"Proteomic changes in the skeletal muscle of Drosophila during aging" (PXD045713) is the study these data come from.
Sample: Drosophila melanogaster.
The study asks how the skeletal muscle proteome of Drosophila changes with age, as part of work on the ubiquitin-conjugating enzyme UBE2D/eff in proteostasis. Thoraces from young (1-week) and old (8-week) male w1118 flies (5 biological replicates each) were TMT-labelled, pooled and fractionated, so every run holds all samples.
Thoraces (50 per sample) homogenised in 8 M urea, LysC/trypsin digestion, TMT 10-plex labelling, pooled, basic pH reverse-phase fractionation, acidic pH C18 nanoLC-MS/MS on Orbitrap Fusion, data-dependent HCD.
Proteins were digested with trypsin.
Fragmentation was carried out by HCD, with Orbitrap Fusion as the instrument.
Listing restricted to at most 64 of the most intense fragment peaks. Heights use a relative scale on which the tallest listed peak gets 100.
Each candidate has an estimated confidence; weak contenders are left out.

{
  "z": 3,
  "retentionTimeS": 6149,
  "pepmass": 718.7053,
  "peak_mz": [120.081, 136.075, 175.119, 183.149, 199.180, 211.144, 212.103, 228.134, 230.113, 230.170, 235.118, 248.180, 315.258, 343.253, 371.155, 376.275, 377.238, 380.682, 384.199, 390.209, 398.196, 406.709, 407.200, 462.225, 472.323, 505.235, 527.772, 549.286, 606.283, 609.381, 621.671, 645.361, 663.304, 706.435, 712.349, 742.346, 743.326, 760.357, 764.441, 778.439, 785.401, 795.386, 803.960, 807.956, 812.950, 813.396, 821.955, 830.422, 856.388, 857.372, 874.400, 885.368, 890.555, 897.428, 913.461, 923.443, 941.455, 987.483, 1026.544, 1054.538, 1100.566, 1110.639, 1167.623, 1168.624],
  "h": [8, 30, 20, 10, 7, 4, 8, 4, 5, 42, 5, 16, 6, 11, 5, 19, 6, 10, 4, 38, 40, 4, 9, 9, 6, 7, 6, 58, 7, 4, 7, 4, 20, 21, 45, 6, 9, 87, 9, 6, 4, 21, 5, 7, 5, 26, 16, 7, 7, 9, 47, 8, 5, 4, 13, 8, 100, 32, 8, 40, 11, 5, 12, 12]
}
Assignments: 175.119 = y1 +R; 390.209 = y3 +SQ; 505.235 = y4 +D; 606.283 = y5 +T; 663.304 = y6 +G; 760.357 = y7 +P; 380.682 = y7²⁺; 874.400 = y8 +N; 987.483 = y9 +I; 1100.566 = y10 +L; 377.238 = b1 +[TMT6plex]-F; 549.286 = b3 +GD; 712.349 = b4 +Y; 813.396 = b5 +T; 941.455 = b6 +Q; 1054.538 = b7 +L; 1167.623 = b8 +L; 742.346 = y7-H2O; 743.326 = y7-NH3; 856.388 = y8-H2O; 857.372 = y8-NH3; 795.386 = b5-H2O; 923.443 = b6-H2O; 785.401 = a5; 913.461 = a6; 1026.544 = a7; 212.103 = int(NP); 228.134 = int(IN); 230.113 = int(TQ); 371.155 = int(PGTD); 120.081 = F immonium; 136.075 = Y immonium; 230.170 = cleaved tag; 1168.624 = b8 isotope
Top candidate: [TMT6plex]-FGDYTQLLINPGTDSQR
Confidence: 99%
Alternative assignments: none
Explained intensity: 74%
Bond coverage: 14 of 16
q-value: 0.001
Protein match: Division abnormally delayed protein (dally, Q24114)
Organism: Drosophila melanogaster